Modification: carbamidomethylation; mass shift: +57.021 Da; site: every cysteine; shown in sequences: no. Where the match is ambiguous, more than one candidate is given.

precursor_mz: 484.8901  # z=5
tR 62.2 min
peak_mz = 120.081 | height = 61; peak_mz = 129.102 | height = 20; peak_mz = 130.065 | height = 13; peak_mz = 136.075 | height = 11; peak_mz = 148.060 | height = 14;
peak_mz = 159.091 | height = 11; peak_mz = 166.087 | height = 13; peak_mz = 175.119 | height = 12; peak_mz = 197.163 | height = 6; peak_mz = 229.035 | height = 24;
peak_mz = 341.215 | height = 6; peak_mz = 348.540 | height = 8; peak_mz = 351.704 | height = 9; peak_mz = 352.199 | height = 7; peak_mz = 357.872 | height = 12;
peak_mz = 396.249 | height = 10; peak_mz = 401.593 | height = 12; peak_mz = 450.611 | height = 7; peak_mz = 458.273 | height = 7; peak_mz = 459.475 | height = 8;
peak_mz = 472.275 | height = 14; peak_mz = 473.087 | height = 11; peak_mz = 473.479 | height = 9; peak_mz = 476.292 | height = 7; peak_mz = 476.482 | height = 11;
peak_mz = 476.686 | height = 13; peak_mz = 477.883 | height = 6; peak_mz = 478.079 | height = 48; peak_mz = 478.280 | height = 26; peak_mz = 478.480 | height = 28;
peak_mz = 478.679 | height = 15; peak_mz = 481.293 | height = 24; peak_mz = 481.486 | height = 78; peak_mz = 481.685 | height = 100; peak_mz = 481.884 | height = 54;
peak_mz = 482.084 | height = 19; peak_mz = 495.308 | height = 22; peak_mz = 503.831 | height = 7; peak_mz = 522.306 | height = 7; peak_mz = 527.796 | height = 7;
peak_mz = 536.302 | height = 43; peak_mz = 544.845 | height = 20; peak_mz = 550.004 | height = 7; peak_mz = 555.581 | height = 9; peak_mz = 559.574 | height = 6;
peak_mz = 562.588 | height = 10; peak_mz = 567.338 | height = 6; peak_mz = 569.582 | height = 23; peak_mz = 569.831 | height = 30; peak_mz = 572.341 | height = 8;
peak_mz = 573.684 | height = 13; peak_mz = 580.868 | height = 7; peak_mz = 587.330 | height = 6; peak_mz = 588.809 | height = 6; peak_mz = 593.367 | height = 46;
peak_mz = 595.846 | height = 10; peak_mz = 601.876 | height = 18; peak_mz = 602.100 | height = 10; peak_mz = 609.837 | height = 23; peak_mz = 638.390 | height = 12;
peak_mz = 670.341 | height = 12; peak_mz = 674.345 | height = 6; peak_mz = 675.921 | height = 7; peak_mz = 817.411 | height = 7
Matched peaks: y(1) +R (175.119), y(8) 2+ (503.831), y(10) 2+ +PV (601.876), y(10) 3+ (401.593), y(11) 3+ +F (450.611), y(14) 3+ +GLQ (550.004), y(15) 3+ +A (573.684), b(6) 2+ (351.704), b(9) 2+ +AGL (472.275), b(10) 2+ +Q (536.302), b(10) 3+ (357.872), b(11) 2+ +F (609.837), y(8)-NH3 2+ (495.308), y(9)-NH3 2+ (544.845), y(10)-NH3 2+ (593.367), b(10)-NH3 2+ (527.796), precursor-H2O 5+ (481.293), precursor-NH3 5+ (481.486), Imm-F (120.081), precursor-NH3 5+ isotope (481.685), precursor-NH3 5+ 2nd isotope (481.884), precursor-NH3 5+ 3rd isotope (482.084)
First choice: KSRSSRAGLQFPVGRVHRLLR
Match confidence: 90%
Modifications: none
Molecular formula: C105H182N40O26
Calculated mass: 2419.4149 Da
Precursor error: -0.3 ppm
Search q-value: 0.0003
Order not shown by the fragments: K1-R6, G8-L9, P12-V13, G14-L20

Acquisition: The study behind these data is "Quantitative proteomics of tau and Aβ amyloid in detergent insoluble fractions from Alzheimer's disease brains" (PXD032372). Sample: Homo sapiens. Recorded for this sample: material: frontal cortex; clinical group: Alzheimer's disease. The enzyme used for digestion was Lys-N. Instrument: Orbitrap Eclipse; fragmentation: HCD.